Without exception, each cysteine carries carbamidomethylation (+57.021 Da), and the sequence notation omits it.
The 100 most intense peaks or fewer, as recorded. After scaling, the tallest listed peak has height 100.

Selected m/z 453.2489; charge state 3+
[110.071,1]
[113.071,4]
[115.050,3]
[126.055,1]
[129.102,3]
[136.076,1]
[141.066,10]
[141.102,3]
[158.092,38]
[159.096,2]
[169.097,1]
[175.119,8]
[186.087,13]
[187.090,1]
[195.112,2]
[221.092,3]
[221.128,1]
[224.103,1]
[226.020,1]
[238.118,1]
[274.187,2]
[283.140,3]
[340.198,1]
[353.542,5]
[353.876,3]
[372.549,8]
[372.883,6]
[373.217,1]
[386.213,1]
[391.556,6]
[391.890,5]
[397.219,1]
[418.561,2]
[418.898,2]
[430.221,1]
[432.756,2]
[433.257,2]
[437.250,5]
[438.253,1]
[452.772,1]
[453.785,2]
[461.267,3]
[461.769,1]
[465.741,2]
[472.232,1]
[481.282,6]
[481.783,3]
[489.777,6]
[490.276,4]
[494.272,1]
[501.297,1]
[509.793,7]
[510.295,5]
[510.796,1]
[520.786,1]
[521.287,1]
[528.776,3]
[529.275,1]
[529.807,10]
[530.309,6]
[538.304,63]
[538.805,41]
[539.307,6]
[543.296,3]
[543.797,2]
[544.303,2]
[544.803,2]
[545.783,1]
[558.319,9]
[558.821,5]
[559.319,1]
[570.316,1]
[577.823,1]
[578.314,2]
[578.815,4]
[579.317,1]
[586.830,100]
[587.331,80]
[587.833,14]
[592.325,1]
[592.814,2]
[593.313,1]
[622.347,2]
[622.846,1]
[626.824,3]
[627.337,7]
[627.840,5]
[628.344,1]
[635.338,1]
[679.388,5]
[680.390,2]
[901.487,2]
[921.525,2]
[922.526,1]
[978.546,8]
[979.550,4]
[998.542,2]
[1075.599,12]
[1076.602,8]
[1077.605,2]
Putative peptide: NAPPGK[+114.0429]K[+114.0429]YVR - 0.90
Monoisotopic mass: 1356.7262 Da
Error: -1.0 ppm
Explained intensity: 73%
Bonds covered: 9 of 9
Organism: Homo sapiens
Precursor neutral mass: 1356.725 Da
Fragment annotation: 136.076 imm. Y, 141.102 internal AP-CO, 158.092 a2+, 159.096 a2+ M+1, 169.097 internal AP, 175.119 y1+, 186.087 b2+, 187.090 b2+ M+1, 195.112 internal PP, 274.187 y2+, 283.140 b3+, 340.198 y4++, 391.556 y8+++, 391.890 y8+++ M+1, 397.219 internal PGK[+114.0429], 437.250 y3+, 438.253 y3+ M+1, 461.267 y5++, 461.769 y5++ M+1, 489.777 y6++, 490.276 y6++ M+1, 494.272 internal PPGK[+114.0429], 538.304 y7++, 538.805 y7++ M+1, 539.307 y7++ M+2, 578.314 y8-NH3++, 586.830 y8++, 587.331 y8++ M+1, 587.833 y8++ M+2, 622.347 y9++, 622.846 y9++ M+1, 679.388 y4+, 680.390 y4+ M+1, 901.487 internal PGK[+114.0429]K[+114.0429]YV, 921.525 y5+, 922.526 y5+ M+1, 978.546 y6+, 979.550 y6+ M+1, 1075.599 y7+, 1076.602 y7+ M+1, 1077.605 y7+ M+2

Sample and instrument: This one is from Homo sapiens. Experimental condition: strain: U2OS; material: cells; genotype: overexpression of TMEM55B-GFP; extract: GFP immunoprecipitation, gel bands. Enzyme: trypsin. Spectra were recorded on Orbitrap Fusion Lumos using HCD fragmentation.